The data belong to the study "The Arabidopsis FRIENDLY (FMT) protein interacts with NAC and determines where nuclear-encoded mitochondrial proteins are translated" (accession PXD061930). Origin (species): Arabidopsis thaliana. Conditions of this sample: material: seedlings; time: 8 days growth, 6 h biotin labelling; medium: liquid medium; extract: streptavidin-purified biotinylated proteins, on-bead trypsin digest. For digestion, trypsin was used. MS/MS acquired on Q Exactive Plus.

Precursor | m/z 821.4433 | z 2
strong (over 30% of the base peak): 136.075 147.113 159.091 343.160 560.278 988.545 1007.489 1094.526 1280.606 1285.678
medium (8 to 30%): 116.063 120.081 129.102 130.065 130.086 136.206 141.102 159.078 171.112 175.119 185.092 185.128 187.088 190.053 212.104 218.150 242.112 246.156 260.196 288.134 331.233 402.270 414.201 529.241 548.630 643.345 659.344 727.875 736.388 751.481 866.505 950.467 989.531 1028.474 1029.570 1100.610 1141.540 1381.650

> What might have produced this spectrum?
1) VAWGQAYDHLVAAIK (very strong)

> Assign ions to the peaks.
imm W = 159.091; y1 = 147.113; y12 = 1285.678; imm Y = 136.075; y13^2 = 736.388; y1-18 = 129.102; b10 = 1141.540; y10 = 1100.610; y4 = 402.270; y1-17 = 130.086; y3 = 331.233; y2 = 260.196; y9 = 1029.570; y7 = 751.481; b2 = 171.112; y12^2 = 643.345; y13-17^2 = 727.875; y8 = 866.505; int(YDHL) = 529.241

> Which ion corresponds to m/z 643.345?
m/z 643.345 represents y12^2, namely the last 12 residues (GQAYDHLVAAIK), charge 2+.

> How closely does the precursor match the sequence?
Theory gives m/z 821.4410; the error is then +2.8 ppm.